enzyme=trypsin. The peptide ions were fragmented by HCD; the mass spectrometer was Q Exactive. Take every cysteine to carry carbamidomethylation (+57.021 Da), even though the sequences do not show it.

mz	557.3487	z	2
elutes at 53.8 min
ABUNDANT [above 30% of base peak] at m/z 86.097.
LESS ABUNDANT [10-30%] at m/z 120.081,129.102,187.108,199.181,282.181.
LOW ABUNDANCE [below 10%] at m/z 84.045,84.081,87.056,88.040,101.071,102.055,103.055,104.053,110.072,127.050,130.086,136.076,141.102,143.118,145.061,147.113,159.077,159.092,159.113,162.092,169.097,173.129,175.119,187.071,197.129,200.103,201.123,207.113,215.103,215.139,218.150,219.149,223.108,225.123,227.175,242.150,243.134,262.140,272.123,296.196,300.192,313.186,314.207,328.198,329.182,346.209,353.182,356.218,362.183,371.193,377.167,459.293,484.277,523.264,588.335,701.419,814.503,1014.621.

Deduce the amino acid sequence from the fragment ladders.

The precursor at m/z 557.3487, charge 2+, has a neutral mass of 1112.683 Da.

y ladder, read from the C-terminal end, beginning with water plus a proton (19.018):
y1 147.113: +128.095 = K
y2 218.150: +71.037 = A
y3 346.209: +128.059 = Q
y4 459.293: +113.084 = L/I
y5 588.335: +129.042 = E
y6 701.419: +113.084 = L/I
y7 814.503: +113.084 = L/I
y9 1014.621: +200.118 = perhaps L/I + S, or T + V (order unknown)
Remaining mass between the last y ion and MH+: 99.07 = V

b ladder, read from the N-terminal end, beginning with a proton (1.007):
b2 187.108: +186.101 = perhaps S + V (order unknown)
b3 300.192: +113.084 = L/I

Across the two ladders, b 187.108 to the complement of y 1014.621: 87.03 = S

The matched peptide reads VSILLELQAK and has a calculated mass of 1112.681 Da. The steps do not tell L from I, so the letters chosen there are not shown by the ladders.

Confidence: 99%
Peak assignments:
* 84.045 = imm(E-H2O)
* 84.081 = imm(K-NH3)
* 86.097 = imm(L/I)
* 101.071 = imm(Q)
* 102.055 = imm(E)
* 129.102 = y1-H2O
* 130.086 = y1-NH3
* 147.113 = y1
* 159.113 = a2
* 169.097 = b2-H2O
* 187.108 = b2
* 199.181 = internal IL-CO
* 200.103 = internal QA
* 201.123 = y2-NH3
* 215.139 = internal LE-CO
* 218.150 = y2
* 225.123 = internal LE-H2O
* 227.175 = internal IL
* 242.150 = internal LQ
* 243.134 = internal LE
* 282.181 = b3-H2O
* 296.196 = internal SIL-H2O
* 300.192 = b3
* 313.186 = internal LQA
* 314.207 = internal SIL
* 328.198 = y3-H2O
* 329.182 = y3-NH3
* 346.209 = y3
* 353.182 = internal ELQ-H2O
* 356.218 = internal LLE
* 371.193 = internal ELQ
* 459.293 = y4
* 484.277 = internal LELQ
* 588.335 = y5
* 701.419 = y6
* 814.503 = y7
* 1014.621 = y9